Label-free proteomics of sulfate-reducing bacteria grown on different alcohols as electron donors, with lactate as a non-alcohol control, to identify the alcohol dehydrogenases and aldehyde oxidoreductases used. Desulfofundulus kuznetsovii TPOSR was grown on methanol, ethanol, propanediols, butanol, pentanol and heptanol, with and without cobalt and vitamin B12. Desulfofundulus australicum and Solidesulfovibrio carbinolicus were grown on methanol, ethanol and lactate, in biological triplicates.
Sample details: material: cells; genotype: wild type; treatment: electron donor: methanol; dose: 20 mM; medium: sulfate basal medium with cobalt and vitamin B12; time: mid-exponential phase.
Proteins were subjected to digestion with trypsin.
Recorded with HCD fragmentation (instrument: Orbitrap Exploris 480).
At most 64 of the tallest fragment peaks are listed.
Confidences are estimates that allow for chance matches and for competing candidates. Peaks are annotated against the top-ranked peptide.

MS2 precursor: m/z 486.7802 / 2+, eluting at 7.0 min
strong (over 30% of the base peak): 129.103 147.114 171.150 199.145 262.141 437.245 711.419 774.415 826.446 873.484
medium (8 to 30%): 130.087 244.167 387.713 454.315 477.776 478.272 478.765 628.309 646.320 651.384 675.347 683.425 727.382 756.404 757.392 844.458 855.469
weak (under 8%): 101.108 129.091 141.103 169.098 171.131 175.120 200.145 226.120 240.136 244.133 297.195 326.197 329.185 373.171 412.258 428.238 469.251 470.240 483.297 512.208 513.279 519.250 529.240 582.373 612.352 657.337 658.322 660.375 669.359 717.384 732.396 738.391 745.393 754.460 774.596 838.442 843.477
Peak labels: 147.114 [y_1], 262.141 [y_2], 675.347 [y_5], 774.415 [y_6], 387.713 [y_6++], 873.484 [y_7], 437.245 [y_7++], 199.145 [b_2], 454.315 [b_4], 582.373 [b_5], 711.419 [b_6], 826.446 [b_7], 129.103 [y_1-H2O], 130.087 [y_1-NH3], 244.133 [y_2-H2O], 373.171 [y_3-H2O], 657.337 [y_5-H2O], 658.322 [y_5-NH3], 756.404 [y_6-H2O], 757.392 [y_6-NH3], 855.469 [y_7-H2O], 428.238 [y_7-H2O++], 171.150 [a_2], 683.425 [a_6], 477.776 [parent-H2O++], 513.279 [internal-VRQE], 529.240 [internal-RQED], 101.108 [Imm-K]
Proposed sequence: VVVRQEDK (prob. 99%)
Mods: none
Formula: C41H73N13O14
Backbone bonds with an ion: 7 of 7
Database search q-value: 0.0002
Protein: M23 family peptidase (C3Y92_12880, A0A4V0YR00)
Precursor neutral mass: 971.546 Da